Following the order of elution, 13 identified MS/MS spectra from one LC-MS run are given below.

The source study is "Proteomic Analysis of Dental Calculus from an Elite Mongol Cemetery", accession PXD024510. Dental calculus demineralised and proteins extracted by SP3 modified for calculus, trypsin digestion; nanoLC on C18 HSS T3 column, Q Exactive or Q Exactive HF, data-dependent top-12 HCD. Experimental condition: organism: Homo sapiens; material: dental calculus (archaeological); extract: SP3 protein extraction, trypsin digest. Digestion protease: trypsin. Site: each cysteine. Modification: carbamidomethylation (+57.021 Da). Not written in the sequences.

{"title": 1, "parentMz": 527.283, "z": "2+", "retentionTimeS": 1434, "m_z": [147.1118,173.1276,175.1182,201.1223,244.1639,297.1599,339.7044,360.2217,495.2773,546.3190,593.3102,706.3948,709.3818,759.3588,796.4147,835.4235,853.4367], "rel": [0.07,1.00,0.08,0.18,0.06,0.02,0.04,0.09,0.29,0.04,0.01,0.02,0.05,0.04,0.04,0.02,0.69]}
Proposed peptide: TVGSYSVNVK
Confidence: 99%
Peak identities:
- 147.1118: y1
- 173.1276: a2
- 201.1223: b2
- 360.2217: y3
- 546.3190: y5
- 709.3818: y6
- 796.4147: y7
- 835.4235: y8-H2O
- 853.4367: y8

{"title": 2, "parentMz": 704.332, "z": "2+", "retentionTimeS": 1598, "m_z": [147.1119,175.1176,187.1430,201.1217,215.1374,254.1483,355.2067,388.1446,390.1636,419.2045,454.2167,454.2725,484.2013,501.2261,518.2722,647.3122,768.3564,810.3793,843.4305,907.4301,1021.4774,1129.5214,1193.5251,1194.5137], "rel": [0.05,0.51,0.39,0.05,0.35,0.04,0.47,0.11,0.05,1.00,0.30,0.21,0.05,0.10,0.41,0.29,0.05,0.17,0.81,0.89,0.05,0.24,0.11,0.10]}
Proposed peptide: ITGDNPYEVPM[Oxidation]R
Confidence: 99%
Peak identities:
- 175.1176: y1
- 187.1430: a2
- 215.1374: b2
- 254.1483: b3-H2O
- 355.2067: y3-CH4SO
- 388.1446: internal TGDN
- 390.1636: internal PYE
- 419.2045: y3
- 454.2167: y7^2
- 454.2725: y4-CH4SO
- 484.2013: b5-NH3
- 501.2261: b5
- 518.2722: y4
- 647.3122: y5
- 810.3793: y6
- 843.4305: y7-CH4SO
- 907.4301: y7
- 1021.4774: y8
- 1129.5214: y10-CH4SO
- 1193.5251: y10

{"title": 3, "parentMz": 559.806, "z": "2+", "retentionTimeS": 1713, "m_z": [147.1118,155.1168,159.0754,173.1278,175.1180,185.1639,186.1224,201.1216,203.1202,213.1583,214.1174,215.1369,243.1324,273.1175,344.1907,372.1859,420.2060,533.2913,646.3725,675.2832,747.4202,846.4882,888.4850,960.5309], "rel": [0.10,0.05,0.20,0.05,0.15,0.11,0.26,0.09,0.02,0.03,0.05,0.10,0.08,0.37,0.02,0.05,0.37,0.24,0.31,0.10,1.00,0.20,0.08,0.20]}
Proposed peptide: SANVTLIGSEK
Confidence: 99%
Peak identities:
- 147.1118: y1
- 159.0754: b2
- 173.1278: internal VT-CO
- 186.1224: internal NV-CO
- 201.1216: internal VT
- 214.1174: internal NV
- 215.1369: internal TL
- 273.1175: b3
- 344.1907: a4
- 372.1859: b4
- 420.2060: y4
- 533.2913: y5
- 646.3725: y6
- 747.4202: y7
- 846.4882: y8
- 960.5309: y9

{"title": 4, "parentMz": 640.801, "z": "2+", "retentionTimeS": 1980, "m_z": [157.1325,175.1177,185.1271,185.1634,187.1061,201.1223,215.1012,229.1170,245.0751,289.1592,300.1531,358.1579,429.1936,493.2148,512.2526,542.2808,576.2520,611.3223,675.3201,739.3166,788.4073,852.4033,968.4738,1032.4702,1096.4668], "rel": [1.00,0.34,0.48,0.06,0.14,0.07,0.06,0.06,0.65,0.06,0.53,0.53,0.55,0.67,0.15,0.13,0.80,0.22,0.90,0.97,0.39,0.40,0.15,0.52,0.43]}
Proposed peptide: ALDELVM[Oxidation]GM[Oxidation]GGR
Confidence: 99%
Peak identities:
- 157.1325: a2
- 175.1177: y1
- 185.1271: b2
- 201.1223: internal LD-CO
- 229.1170: internal LD
- 245.0751: internal DE
- 289.1592: y3
- 300.1531: b3
- 358.1579: internal LDE
- 429.1936: b4
- 493.2148: y5
- 542.2808: b5
- 576.2520: y6-CH4SO
- 675.3201: y7-CH4SO
- 739.3166: y7
- 788.4073: y8-CH4SO
- 852.4033: y8
- 1032.4702: y10-CH4SO
- 1096.4668: y10

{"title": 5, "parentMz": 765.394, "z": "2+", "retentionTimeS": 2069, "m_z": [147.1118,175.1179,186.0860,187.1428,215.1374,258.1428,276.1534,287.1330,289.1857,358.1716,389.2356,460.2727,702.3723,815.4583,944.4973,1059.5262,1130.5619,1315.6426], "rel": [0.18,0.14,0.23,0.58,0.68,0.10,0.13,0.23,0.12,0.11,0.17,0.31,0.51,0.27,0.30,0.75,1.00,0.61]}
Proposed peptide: ITGQADELNQALEK
Confidence: 99%
Peak identities:
- 147.1118: y1
- 186.0860: internal GQ
- 187.1428: a2
- 215.1374: b2
- 258.1428: y2-H2O
- 276.1534: y2
- 287.1330: internal TGQ
- 358.1716: internal TGQA
- 389.2356: y3
- 460.2727: y4
- 702.3723: y6
- 815.4583: y7
- 944.4973: y8
- 1059.5262: y9
- 1130.5619: y10
- 1315.6426: y12

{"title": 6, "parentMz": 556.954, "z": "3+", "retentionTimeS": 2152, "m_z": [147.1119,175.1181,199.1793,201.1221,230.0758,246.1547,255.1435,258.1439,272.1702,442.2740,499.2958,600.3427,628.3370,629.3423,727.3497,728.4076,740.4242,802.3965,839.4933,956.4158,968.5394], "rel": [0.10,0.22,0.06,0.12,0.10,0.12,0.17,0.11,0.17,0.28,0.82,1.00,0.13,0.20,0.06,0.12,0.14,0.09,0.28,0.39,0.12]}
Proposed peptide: TFHQGGVGGDITGGLPR
Confidence: 90%
Peak identities:
- 175.1181: y1
- 230.0758: internal GGD
- 255.1435: y2-NH3
- 272.1702: y2
- 442.2740: y4
- 499.2958: y5
- 600.3427: y6
- 727.3497: b7
- 956.4158: b10

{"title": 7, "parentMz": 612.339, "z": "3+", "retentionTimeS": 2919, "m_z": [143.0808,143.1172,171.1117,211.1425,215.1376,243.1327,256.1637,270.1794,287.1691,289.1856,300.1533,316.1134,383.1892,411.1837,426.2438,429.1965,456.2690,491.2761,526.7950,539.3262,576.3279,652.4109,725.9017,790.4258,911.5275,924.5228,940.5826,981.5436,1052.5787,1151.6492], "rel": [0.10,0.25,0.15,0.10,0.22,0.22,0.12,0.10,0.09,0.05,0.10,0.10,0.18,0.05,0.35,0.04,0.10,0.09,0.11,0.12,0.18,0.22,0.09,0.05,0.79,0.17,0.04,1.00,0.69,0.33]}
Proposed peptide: AAIEEGIVAGGGSALIHAAK
Confidence: 99%
Peak identities:
- 143.0808: b2
- 143.1172: internal GI-CO
- 171.1117: internal GI
- 215.1376: internal IE-CO
- 243.1327: internal IE
- 256.1637: b3
- 270.1794: internal GIV
- 289.1856: y3
- 300.1533: internal EGI
- 316.1134: internal EEG
- 426.2438: y4
- 429.1965: internal IEEG
- 491.2761: y11^2
- 526.7950: y12^2
- 539.3262: y5
- 576.3279: y13^2
- 652.4109: y6
- 725.9017: y16^2
- 790.4258: y17^2
- 924.5228: y10
- 981.5436: y11
- 1052.5787: y12
- 1151.6492: y13

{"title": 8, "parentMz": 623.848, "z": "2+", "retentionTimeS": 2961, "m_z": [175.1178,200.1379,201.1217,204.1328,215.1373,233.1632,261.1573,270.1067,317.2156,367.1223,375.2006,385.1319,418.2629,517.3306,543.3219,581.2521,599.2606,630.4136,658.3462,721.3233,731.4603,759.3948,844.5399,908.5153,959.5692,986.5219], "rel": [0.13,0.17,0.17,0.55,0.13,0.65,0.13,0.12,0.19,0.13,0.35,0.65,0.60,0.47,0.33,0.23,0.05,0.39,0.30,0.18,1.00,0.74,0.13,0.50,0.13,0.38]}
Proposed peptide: EGTDLTIVTIGK
Confidence: 99%
Peak identities:
- 201.1217: internal VT
- 204.1328: y2
- 215.1373: internal LT
- 270.1067: b3-H2O
- 317.2156: y3
- 385.1319: b4-H2O
- 418.2629: y4
- 517.3306: y5
- 599.2606: b6-H2O
- 630.4136: y6
- 731.4603: y7
- 844.5399: y8
- 959.5692: y9

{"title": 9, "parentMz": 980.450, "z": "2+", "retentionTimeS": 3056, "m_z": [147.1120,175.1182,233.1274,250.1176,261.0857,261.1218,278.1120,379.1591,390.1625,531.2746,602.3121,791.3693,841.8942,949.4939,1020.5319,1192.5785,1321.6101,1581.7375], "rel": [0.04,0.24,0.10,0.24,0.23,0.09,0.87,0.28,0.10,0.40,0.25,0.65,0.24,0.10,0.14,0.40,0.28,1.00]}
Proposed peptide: NYTPYEGDASFLAGPTEK
Confidence: 99%
Peak identities:
- 147.1120: y1
- 233.1274: internal PY-CO
- 250.1176: a2
- 261.0857: b2-NH3
- 261.1218: internal PY
- 278.1120: b2
- 379.1591: b3
- 390.1625: internal PYE
- 531.2746: y5
- 602.3121: y6
- 791.3693: y15^2
- 841.8942: y16^2
- 949.4939: y9
- 1020.5319: y10
- 1192.5785: y12
- 1321.6101: y13
- 1581.7375: y15

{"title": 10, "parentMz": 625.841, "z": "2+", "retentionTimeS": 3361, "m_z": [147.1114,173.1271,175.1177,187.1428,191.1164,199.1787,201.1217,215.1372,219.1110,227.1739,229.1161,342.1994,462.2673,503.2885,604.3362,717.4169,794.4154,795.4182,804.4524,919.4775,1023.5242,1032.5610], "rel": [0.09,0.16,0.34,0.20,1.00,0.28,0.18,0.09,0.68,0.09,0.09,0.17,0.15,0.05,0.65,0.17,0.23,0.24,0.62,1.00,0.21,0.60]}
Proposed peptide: AFLDSITQTVR
Confidence: 99%
Peak identities:
- 173.1271: internal SI-CO
- 175.1177: y1
- 187.1428: internal IT-CO
- 191.1164: a2
- 201.1217: internal SI
- 215.1372: internal IT
- 219.1110: b2
- 229.1161: internal LD
- 503.2885: y4
- 604.3362: y5
- 717.4169: y6
- 804.4524: y7
- 919.4775: y8
- 1032.5610: y9

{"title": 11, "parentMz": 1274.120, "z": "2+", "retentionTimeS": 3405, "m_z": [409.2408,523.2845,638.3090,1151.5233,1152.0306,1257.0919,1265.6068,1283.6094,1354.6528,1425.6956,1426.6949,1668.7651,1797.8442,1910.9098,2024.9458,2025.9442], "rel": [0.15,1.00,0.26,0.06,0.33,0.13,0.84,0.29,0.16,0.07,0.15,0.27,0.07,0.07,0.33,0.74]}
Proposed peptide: GMWGPRPTATVEAANEQLDNYVK
Confidence: 90%
Peak identities:
- 409.2408: y3
- 523.2845: y4
- 638.3090: y5
- 1151.5233: b21^2
- 1265.6068: parent-NH3^2
- 1283.6094: b12
- 1354.6528: b13
- 1425.6956: b14
- 1668.7651: b16
- 2024.9458: b19
- 2025.9442: b19 M+1

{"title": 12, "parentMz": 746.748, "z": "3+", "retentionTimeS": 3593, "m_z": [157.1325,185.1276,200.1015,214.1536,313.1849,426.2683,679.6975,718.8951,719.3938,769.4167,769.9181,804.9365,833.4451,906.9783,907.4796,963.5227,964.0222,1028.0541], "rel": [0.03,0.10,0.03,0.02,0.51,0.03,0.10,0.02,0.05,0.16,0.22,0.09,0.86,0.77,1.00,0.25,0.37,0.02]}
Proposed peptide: LAQLFGATATESEARPLPLPR
Confidence: 90%
Peak identities:
- 157.1325: a2
- 185.1276: b2
- 200.1015: internal AQ
- 313.1849: b3
- 426.2683: b4
- 718.8951: y13^2
- 769.4167: y14^2
- 769.9181: y14^2 M+1
- 804.9365: y15^2
- 833.4451: y16^2
- 906.9783: y17^2
- 907.4796: y17^2 M+1
- 963.5227: y18^2
- 964.0222: y18^2 M+1

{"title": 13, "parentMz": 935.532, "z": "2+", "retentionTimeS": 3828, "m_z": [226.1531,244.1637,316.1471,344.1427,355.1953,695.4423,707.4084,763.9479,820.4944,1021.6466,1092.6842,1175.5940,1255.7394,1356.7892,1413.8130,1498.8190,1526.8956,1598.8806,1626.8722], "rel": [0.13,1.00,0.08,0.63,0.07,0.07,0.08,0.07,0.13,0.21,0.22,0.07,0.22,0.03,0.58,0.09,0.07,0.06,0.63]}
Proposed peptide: DDIIGTYAGLRPLLQPK
Confidence: 90%
Peak identities:
- 226.1531: y2-H2O
- 244.1637: y2
- 316.1471: a3
- 344.1427: b3
- 355.1953: y3-NH3
- 695.4423: y6
- 707.4084: y13^2
- 763.9479: y14^2
- 820.4944: y15^2
- 1021.6466: y9
- 1092.6842: y10
- 1175.5940: b11
- 1255.7394: y11
- 1356.7892: y12
- 1413.8130: y13
- 1498.8190: b14
- 1526.8956: y14
- 1598.8806: a15
- 1626.8722: b15